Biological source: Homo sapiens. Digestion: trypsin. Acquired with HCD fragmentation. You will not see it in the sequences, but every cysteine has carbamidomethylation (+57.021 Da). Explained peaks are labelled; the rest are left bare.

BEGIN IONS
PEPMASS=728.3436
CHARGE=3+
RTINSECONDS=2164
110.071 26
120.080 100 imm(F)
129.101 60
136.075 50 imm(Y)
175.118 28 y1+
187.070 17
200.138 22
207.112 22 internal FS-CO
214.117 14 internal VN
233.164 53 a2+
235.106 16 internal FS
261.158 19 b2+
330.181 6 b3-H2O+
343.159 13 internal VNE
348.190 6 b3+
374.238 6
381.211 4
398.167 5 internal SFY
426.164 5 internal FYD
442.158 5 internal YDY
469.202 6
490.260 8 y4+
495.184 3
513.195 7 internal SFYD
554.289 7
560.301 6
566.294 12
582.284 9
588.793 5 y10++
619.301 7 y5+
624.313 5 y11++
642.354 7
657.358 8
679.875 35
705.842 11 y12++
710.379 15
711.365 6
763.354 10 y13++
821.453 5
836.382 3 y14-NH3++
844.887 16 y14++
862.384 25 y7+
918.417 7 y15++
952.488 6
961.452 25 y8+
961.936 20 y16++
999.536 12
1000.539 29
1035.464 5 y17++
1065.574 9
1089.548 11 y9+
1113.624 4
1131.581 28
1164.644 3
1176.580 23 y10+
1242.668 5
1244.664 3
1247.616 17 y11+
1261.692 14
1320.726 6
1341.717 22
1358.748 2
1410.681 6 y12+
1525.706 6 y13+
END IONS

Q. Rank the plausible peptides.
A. LFSFYDYASKVNEESLDR
Match confidence: very high
Close rivals: -

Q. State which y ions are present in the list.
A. y1, y4, y5, y7, y8, y9, y10, y11, y12, y13, y14, y15, y16 and y17.

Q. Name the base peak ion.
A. Identity of m/z 120.080: imm(F) - the immonium ion of phenylalanine.